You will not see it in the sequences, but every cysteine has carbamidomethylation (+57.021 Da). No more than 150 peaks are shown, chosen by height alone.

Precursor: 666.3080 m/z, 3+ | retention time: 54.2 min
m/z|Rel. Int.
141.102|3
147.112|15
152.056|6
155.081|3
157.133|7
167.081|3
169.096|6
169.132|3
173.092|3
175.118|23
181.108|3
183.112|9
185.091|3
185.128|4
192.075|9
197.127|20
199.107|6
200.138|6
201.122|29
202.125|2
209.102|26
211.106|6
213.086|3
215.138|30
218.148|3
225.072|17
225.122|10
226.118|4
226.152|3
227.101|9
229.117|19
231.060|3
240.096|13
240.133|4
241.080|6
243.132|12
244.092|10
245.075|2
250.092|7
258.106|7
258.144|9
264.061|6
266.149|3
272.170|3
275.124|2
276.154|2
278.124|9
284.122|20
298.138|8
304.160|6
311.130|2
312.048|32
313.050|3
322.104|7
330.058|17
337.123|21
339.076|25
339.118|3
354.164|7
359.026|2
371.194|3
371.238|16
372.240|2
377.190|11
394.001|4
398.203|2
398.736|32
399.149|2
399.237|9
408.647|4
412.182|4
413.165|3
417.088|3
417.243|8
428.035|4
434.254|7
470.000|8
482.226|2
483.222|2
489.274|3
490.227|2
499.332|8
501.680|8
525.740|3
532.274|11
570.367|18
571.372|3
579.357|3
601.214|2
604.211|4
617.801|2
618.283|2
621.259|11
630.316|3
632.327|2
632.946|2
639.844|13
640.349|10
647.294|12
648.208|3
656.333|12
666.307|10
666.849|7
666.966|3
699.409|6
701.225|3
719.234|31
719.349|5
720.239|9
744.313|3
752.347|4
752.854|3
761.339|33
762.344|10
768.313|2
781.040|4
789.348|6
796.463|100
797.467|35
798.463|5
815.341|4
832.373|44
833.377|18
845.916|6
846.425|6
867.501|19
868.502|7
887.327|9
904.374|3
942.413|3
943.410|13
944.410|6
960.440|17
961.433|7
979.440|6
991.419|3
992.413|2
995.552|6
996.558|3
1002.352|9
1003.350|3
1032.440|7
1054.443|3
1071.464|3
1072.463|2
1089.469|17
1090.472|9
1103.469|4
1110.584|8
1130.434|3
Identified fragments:
  796.463 y7
  797.467 y7 13C
  398.736 y7 2+
  719.234 b6
  209.102 b2
  175.118 y1
  284.122 int DPA
  867.501 y8
  570.367 y5
  371.238 y3
  639.844 y12 2+
  377.190 b4-H3PO4
  621.259 b6-H3PO4
  640.349 y12 2+ 13C
  666.307 parent 3+
  278.124 b3-H3PO4
  1002.352 b9
  399.237 y7 2+ 13C
  887.327 b8
  720.239 b6 13C
  298.138 int APE
  499.332 y4
  501.680 b9 2+
  1110.584 y10
  434.254 y8 2+
  868.502 y8 13C
  1032.440 b10-H3PO4
  995.552 y9
  699.409 y6
  789.348 b8-H3PO4
  846.425 y16-H3PO4 2+ 13C
  845.916 y16-H3PO4 2+
  798.463 y7 13C2
  408.647 b7 2+
  1103.469 b11-H3PO4
  604.211 b5
  412.182 int PADQ
  904.374 b9-H3PO4
  1003.350 b9 13C
  181.108 a2
  996.558 y9 13C
  701.225 b6-H2O
  413.165 int EDPA
  571.372 y5 13C
  489.274 y9-H2O 2+
  311.130 b6-H3PO4 2+
  372.240 y3 13C
  399.149 int DPAD
Candidate sequences: {"AHS(ph)VEDPADQAPEAKPVR": "very high, 99%"}
Elemental formula: C81H130N25O32P
Calculated mass: 1995.9051 Da
Precursor error: -1.5 ppm
Explained intensity: 41%
Backbone bonds with an ion: 13 of 17
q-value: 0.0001
Organism: Rattus norvegicus
Precursor neutral mass: 1995.902 Da
Order not shown by the fragments: A1-H2, S3-E5, P16-V17

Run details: Species listed for the study: Macaca mulatta and Rattus norvegicus. Digest: trypsin. Data were collected on Q Exactive.